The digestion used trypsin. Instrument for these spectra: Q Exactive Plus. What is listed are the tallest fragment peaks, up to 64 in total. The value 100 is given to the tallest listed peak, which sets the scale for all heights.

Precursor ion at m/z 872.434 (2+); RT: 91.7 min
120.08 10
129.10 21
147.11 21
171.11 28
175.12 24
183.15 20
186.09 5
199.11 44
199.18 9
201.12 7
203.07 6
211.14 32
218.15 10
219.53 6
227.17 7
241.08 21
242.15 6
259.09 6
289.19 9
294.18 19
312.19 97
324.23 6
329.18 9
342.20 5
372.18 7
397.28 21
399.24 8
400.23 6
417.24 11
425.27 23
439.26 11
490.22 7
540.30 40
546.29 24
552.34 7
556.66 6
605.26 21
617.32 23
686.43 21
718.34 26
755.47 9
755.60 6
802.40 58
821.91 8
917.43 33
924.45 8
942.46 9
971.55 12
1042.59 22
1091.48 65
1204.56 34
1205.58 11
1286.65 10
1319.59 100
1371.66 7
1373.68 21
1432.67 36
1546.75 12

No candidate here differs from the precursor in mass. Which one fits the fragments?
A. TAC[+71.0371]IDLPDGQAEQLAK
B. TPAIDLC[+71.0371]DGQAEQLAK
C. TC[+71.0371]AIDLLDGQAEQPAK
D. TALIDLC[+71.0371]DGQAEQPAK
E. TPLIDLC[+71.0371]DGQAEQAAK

(E)
Per candidate, the matched b and y ions number 3 for A, 4 for B, 3 for C, 3 for D and 18 for E.

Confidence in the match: 0.90
Interpreted peaks: 129.10 -> y1-18 | 147.11 -> y1 | 171.11 -> a2 | 183.15 -> PL-28 internal | 186.09 -> GQ internal | 199.11 -> b2 | 199.18 -> LI-28 internal | 201.12 -> y2-17 | 211.14 -> PL internal | 218.15 -> y2 | 227.17 -> LI internal | 289.19 -> y3 | 294.18 -> b3-18 | 312.19 -> b3 | 324.23 -> PLI internal | 342.20 -> LID internal | 397.28 -> a4 | 399.24 -> y4-18 | 417.24 -> y4 | 425.27 -> b4 | 439.26 -> PLID internal | 540.30 -> b5 | 546.29 -> y5 | 552.34 -> PLIDL internal | 617.32 -> y6 | 802.40 -> y8 | 821.91 -> y15^2 | 917.43 -> y9 | 924.45 -> b8-18 | 942.46 -> b8 | 1091.48 -> y10 | 1204.56 -> y11 | 1319.59 -> y12 | 1432.67 -> y13